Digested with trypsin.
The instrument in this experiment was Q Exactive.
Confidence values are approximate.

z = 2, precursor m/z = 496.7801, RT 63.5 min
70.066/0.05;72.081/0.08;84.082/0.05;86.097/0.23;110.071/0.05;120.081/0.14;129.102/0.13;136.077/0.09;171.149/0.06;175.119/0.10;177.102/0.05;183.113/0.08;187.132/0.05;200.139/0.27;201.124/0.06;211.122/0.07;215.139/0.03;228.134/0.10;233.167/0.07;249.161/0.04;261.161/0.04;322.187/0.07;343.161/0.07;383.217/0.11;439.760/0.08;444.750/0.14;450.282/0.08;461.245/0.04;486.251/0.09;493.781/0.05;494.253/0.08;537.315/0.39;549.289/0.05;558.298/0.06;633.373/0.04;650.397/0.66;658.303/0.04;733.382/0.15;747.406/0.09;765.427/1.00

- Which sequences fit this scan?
  - NLDLSKFR (prob. 0.99)

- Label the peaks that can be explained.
  765.43	y6
650.40	y5
537.32	y4
200.14	a2
86.10	Imm-L/I
120.08	Imm-F
383.22	y6++
175.12	y1
228.13	b2
439.76	y7++
450.28	y3
183.11	internal-LS-H2O
322.19	y2
343.16	b3
201.12	internal-LS
84.08	Imm-K-NH3
633.37	y5-NH3

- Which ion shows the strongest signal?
  What appears at m/z 765.427 is y6, namely the last 6 residues (DLSKFR), charge 1+.

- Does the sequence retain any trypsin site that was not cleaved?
  1 skipped, after K6.